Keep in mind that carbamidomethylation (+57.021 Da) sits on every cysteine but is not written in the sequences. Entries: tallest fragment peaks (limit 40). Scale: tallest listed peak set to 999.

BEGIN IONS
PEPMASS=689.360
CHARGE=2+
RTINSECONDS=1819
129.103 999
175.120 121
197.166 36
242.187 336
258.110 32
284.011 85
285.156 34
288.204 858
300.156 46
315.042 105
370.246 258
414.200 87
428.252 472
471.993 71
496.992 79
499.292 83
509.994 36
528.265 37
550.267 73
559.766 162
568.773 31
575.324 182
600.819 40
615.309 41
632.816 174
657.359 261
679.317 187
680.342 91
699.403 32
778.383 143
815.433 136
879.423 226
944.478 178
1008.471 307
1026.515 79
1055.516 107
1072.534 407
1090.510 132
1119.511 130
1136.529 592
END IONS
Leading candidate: LKQETVEM[+15.9949]DIR - firm
Matched intensity: 67%; Protein: Intraflagellar transport protein 57 homolog (IFT57, Q9NWB7); Taxon: Homo sapiens; Observed mass: 1376.705 Da; Order taken from the database: M8-D9
Explained peaks:
175.120	y1
242.187	b2
258.110	internal QE
288.204	y2
370.246	b3
499.292	b4
550.267	y4
559.766	y9-H2O(2+)
568.773	y9(2+)
600.819	y10-CH4SO(2+)
615.309	y5-CH4SO
632.816	y10(2+)
657.359	prec-CH4SO(2+)
679.317	y5
699.403	b6
778.383	y6
815.433	y7-CH4SO
879.423	y7
944.478	y8-CH4SO
1008.471	y8
1026.515	b9-CH4SO
1072.534	y9-CH4SO
1090.510	b9
1119.511	y9-NH3
1136.529	y9

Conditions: Organism of origin: Homo sapiens. Enzyme used for proteolysis: trypsin. Fragmentation: HCD.